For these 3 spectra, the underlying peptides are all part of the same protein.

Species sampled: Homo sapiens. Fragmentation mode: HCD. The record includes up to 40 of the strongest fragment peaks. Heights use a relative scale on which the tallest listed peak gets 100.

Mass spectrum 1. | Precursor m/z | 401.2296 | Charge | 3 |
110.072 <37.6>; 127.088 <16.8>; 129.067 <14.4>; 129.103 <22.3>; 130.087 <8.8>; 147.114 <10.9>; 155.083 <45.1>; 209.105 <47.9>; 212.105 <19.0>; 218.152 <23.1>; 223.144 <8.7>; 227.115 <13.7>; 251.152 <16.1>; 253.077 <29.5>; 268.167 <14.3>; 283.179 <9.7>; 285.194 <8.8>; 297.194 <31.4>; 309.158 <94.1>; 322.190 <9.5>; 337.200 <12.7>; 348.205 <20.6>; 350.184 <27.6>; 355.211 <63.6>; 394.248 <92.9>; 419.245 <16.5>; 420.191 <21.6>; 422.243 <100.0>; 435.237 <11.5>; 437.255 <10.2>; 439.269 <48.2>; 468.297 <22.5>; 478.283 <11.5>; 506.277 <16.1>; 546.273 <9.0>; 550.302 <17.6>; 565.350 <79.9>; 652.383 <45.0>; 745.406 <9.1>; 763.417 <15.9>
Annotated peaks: y1 at 147.114, y2 at 218.152, y3 at 355.211, y4 at 468.297, y5 at 565.350, y5++ at 283.179, y6 at 652.383, b2 at 155.083, b4 at 309.158, b5 at 422.243, b6 at 550.302, y1-H2O at 129.103, y1-NH3 at 130.087, y3-H2O at 337.200, y7-NH3 at 763.417, a2 at 127.088, a5 at 394.248, internal HA at 209.105, internal GPG at 212.105, internal LH at 251.152, internal PGL at 268.167, internal LHA at 322.190, internal PLH at 348.205, internal PLHA at 419.245, internal SPLH at 435.237, imm H at 110.072
First choice: PGPGLQSPLHAK (99%)

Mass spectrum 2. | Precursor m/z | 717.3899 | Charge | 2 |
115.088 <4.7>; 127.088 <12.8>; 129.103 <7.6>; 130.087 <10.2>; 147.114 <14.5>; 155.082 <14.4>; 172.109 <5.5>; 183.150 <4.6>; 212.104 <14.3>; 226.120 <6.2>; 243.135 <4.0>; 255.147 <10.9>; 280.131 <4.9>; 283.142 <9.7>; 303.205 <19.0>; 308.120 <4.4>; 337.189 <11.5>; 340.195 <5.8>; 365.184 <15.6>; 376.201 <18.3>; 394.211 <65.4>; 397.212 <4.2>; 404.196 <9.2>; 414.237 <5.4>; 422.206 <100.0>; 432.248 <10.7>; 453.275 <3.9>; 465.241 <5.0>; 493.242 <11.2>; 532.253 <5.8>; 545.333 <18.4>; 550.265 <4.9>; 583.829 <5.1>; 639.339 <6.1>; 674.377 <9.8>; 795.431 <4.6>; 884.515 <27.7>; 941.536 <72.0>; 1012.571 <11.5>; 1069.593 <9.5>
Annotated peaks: y1 at 147.114, y3 at 303.205, y4 at 432.248, y5 at 545.333, y6 at 674.377, y8 at 884.515, y9 at 941.536, y10 at 1012.571, y11 at 1069.593, y12++ at 583.829, b4 at 365.184, b5 at 422.206, b6 at 493.242, b7 at 550.265, y1-H2O at 129.103, y1-NH3 at 130.087, y4-H2O at 414.237, b5-H2O at 404.196, b7-H2O at 532.253, a4 at 337.189, a5 at 394.211, internal GP-CO at 127.088, internal GP at 155.082, internal GPG at 212.104, internal PGA at 226.120, internal LE at 243.135, internal GPGA at 283.142, internal GPLE at 397.212, internal PLEL at 453.275, internal PLELEG at 639.339
First choice: (-17.03)-QVGPGAGPLELEGVK (99%)

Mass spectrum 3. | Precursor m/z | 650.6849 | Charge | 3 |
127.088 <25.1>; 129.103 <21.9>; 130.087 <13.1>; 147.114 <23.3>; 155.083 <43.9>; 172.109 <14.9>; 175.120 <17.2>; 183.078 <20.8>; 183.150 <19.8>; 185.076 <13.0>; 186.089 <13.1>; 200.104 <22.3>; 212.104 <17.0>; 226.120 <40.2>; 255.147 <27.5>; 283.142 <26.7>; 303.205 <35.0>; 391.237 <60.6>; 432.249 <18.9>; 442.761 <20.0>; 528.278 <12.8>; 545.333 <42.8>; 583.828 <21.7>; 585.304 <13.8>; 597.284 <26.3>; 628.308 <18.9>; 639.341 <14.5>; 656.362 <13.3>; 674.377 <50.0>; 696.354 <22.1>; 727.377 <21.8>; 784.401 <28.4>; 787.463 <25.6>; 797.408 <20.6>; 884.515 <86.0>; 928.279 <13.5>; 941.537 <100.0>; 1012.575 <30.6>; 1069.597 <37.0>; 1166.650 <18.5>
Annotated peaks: y1 at 147.114, y3 at 303.205, y4 at 432.249, y5 at 545.333, y6 at 674.377, y7 at 787.463, y8 at 884.515, y8++ at 442.761, y9 at 941.537, y10 at 1012.575, y11 at 1069.597, y12 at 1166.650, y12++ at 583.828, b2 at 200.104, b6 at 628.308, b7 at 727.377, b8 at 784.401, y1-H2O at 129.103, y1-NH3 at 130.087, y6-H2O at 656.362, b2-NH3 at 183.078, a2 at 172.109, internal GP-CO at 127.088, internal GP at 155.083, internal GQ at 186.089, internal GPG at 212.104, internal PGA at 226.120, internal GPGA at 283.142, internal PLELEG at 639.341
First choice: AQDKGQVGPGAGPLELEGVK (99%)

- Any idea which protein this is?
  Vasorin (VASN, Q6EMK4).

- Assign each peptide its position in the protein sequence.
  AQDKGQVGPGAGPLELEGVK (609-628), QVGPGAGPLELEGVK (614-628), PGPGLQSPLHAK (659-670).

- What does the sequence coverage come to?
  5%, that is 32 of 673 residues.